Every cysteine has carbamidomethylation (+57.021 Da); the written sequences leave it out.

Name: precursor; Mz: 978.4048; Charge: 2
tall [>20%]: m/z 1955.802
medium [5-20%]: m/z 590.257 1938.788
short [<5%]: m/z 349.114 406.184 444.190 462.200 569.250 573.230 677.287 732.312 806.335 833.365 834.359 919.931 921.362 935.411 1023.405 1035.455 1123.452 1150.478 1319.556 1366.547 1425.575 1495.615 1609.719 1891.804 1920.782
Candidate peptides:
  M[Oxidation]NSLQSEDTTTYYCAR	0.99
Formula: C79H122N22O32S2
Calculated monoisotopic mass: 1954.8037 Da
Intensity explained: 82%
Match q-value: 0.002
Organism: Rattus norvegicus
Observed mass: 1954.795 Da
Peaks accounted for: 349.114 b3, 406.184 y3, 444.190 b4-H2O, 462.200 b4, 569.250 y4, 573.230 b5-NH3, 590.257 b5, 677.287 b6, 732.312 y5, 806.335 b7, 833.365 y6, 921.362 b8, 1035.455 y8, 1123.452 b10, 1150.478 y9, 1366.547 y11, 1955.802 p

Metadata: Sample: Rattus norvegicus. Enzyme used for proteolysis: trypsin. Measured on timsTOF Pro. Multiply charged fragments may be listed at their singly charged m/z, since the data were charge-deconvoluted.